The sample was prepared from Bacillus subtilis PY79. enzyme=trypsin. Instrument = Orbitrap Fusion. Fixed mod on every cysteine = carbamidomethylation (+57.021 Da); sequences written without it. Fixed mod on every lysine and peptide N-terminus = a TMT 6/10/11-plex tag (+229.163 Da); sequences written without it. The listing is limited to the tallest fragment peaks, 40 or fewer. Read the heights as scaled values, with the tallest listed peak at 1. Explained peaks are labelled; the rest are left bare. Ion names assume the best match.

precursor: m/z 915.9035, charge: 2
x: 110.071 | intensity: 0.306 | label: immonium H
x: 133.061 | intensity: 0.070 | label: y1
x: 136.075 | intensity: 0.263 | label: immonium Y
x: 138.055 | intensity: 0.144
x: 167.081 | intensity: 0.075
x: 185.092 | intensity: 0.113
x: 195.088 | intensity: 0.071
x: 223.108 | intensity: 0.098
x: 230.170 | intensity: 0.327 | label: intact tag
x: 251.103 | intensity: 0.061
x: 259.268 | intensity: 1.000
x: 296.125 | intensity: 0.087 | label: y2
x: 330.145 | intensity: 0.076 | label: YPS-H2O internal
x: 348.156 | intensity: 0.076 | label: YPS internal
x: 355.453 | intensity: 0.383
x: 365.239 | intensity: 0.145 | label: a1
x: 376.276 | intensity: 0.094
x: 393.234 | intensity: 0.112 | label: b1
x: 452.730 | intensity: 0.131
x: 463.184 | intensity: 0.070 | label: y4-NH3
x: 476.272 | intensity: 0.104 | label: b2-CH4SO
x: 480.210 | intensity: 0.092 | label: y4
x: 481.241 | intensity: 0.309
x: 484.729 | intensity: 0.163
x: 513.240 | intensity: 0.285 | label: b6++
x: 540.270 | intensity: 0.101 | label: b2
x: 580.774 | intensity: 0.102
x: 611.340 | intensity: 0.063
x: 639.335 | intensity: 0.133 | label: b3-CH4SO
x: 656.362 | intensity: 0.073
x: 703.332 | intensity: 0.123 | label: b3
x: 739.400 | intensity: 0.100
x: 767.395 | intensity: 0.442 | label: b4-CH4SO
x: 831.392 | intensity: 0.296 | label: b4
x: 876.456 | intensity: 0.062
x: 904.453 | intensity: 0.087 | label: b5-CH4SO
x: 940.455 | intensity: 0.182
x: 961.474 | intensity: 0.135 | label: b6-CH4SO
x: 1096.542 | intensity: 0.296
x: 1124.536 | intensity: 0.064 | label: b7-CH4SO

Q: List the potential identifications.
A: YM[Oxidation]YQHGYYPSYN
Confidence: 99%
Other contenders: none

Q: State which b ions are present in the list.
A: b1, b2, b3, b4 and b6.

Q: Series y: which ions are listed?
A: y1, y2 and y4.